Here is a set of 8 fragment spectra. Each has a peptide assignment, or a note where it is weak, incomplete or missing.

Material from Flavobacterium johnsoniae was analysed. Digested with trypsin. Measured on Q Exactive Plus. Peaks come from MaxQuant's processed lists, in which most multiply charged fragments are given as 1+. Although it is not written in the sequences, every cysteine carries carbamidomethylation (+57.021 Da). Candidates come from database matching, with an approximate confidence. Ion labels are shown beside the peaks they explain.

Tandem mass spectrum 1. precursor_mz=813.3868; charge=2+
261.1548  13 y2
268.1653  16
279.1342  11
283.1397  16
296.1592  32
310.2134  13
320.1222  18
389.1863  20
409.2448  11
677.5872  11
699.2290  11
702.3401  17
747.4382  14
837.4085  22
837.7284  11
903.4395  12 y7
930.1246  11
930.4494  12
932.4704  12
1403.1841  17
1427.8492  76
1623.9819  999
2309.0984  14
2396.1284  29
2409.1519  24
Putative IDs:
1) IEYETSRIEDENK	0.60

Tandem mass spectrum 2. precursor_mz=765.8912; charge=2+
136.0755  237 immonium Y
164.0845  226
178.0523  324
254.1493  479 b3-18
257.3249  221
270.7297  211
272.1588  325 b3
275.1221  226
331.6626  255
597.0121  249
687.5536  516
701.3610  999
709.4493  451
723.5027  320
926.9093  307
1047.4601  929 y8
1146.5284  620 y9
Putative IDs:
1) IASIVGRYYAM(+15.99)DR	0.90
Elemental formula: C67H107N19O20S; Source protein: 2,3-bisphosphoglycerate-independent phosphoglycerate mutase (gpmI, A5FJ26); Species: Flavobacterium johnsoniae; Residues the ladder does not order: I1-S3, G6-R13

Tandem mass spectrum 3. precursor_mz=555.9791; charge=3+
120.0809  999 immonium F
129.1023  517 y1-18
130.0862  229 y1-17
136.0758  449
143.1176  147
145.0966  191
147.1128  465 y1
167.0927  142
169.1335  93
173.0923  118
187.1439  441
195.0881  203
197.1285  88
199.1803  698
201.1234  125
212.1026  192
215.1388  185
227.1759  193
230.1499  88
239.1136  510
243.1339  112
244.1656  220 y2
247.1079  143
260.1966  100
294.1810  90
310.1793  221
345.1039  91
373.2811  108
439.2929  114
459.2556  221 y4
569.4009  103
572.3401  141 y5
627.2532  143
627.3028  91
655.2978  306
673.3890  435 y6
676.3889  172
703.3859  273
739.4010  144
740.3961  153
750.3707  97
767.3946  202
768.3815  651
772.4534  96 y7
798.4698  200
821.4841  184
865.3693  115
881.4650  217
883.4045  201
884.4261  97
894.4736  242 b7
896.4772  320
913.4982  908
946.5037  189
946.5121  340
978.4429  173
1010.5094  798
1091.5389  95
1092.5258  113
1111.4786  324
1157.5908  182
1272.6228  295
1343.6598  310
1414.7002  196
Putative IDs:
1) KFQFLTEVTITNPK	0.90
Elemental formula: C78H124N18O22; Residues the ladder does not order: K1-E7, T11-N12

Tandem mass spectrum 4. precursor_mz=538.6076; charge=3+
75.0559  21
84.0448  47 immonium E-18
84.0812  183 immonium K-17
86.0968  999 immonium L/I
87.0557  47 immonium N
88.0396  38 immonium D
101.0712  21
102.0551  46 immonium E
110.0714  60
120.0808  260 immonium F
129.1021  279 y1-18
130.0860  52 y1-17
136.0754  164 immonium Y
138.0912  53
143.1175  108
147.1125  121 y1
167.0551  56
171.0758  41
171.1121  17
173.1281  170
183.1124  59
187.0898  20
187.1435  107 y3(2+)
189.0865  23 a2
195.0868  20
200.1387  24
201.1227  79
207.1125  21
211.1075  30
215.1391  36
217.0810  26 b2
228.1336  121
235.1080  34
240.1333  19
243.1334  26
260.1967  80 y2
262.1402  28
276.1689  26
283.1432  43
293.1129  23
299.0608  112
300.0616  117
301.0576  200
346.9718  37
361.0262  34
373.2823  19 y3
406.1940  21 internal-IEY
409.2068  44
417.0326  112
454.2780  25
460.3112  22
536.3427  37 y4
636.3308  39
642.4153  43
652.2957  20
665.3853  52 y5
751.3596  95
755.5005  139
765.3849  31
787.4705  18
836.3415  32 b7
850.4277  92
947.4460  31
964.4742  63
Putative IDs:
1) TDFKDDNIEYILK	0.99
Elemental formula: C73H112N16O25; Source protein: Outer membrane protein assembly factor BamB, contains PQQ-like beta-propeller repeat (SAMN05444388_10182, A0A1M6RVF6); Species: Flavobacterium johnsoniae; Residues the ladder does not order: T1-D2, F3-N7

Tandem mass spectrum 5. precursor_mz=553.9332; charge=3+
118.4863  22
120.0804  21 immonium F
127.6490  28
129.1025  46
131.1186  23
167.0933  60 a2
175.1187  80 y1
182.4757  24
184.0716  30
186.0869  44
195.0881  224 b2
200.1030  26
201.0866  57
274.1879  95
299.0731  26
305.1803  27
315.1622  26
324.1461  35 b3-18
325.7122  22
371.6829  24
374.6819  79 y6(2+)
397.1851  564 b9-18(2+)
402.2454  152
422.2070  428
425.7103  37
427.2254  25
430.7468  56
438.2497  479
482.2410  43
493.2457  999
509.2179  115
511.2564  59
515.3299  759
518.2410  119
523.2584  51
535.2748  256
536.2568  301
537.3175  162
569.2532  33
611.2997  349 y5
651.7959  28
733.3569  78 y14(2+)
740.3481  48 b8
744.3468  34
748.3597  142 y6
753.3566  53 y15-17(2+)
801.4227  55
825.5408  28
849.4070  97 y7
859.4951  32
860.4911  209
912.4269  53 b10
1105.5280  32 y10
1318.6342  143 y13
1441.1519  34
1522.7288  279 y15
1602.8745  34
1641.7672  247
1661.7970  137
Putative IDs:
1) HGFGGVGQATHGQHNR	0.99
Elemental formula: C69H102N28O21; Source protein: Large ribosomal subunit protein uL3 (rplC, A5FMY1); Species: Flavobacterium johnsoniae; Residues the ladder does not order: G4-V6, G7-Q8, G12-N15

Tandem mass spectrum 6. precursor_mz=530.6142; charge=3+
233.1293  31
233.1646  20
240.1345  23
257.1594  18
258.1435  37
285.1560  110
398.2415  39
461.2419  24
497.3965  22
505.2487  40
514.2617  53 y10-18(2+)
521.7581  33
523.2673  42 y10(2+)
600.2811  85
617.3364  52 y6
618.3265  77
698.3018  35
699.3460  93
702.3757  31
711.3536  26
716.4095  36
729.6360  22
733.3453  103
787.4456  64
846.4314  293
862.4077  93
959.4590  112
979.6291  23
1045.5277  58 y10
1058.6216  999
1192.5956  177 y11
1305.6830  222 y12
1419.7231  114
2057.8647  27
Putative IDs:
1) RQLFLEDADGGIQK	0.90
Elemental formula: C69H112N20O23; Source protein: Phosphoesterase, PA-phosphatase related (Fjoh_3046, A5FFF6); Species: Flavobacterium johnsoniae; Residues the ladder does not order: R1-Q2, L5-A8, D9-K14

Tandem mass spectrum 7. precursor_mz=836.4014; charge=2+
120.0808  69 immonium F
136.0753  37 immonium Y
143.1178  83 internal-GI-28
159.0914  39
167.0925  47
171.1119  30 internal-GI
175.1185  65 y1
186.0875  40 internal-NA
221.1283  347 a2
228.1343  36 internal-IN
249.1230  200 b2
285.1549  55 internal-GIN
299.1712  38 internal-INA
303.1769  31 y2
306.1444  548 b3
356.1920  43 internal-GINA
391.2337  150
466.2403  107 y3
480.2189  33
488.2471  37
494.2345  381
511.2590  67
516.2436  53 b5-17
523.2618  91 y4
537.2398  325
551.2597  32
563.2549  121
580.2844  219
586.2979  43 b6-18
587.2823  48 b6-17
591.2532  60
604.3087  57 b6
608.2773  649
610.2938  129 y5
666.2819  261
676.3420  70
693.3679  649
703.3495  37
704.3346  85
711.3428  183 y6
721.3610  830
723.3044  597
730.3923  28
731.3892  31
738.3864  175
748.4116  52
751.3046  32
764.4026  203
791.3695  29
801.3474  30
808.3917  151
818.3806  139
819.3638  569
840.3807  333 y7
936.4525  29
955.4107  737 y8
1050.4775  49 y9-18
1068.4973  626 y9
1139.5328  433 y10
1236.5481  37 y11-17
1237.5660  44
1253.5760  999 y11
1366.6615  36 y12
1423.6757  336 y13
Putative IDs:
1) TFGINALDETSGYQR	0.99
Elemental formula: C72H110N20O26; Source protein: SusC-like TonB-dependent receptor (Fjoh_0403, A5FMY7); Species: Flavobacterium johnsoniae; Residues the ladder does not order: T1-F2

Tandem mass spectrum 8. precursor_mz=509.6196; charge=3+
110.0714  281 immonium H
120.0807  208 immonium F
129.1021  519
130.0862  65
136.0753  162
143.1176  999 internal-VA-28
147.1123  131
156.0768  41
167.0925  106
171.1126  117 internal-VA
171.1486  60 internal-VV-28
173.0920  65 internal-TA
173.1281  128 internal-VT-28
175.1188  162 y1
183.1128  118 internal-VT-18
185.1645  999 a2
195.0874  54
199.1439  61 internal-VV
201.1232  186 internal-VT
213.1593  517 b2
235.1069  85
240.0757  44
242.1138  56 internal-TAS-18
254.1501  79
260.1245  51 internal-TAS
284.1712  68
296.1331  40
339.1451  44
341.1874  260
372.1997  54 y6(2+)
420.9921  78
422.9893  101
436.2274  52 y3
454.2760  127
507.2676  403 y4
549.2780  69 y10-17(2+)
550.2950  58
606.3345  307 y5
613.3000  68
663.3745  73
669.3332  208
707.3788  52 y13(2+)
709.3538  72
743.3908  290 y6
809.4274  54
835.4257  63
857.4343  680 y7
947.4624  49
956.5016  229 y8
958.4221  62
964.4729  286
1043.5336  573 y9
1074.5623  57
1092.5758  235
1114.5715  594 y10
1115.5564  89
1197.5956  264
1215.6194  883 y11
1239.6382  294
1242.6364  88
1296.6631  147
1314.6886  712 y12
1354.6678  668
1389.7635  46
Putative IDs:
1) IVVTASVNHVAFNR	0.99
Elemental formula: C68H111N21O19; Residues the ladder does not order: F12-N13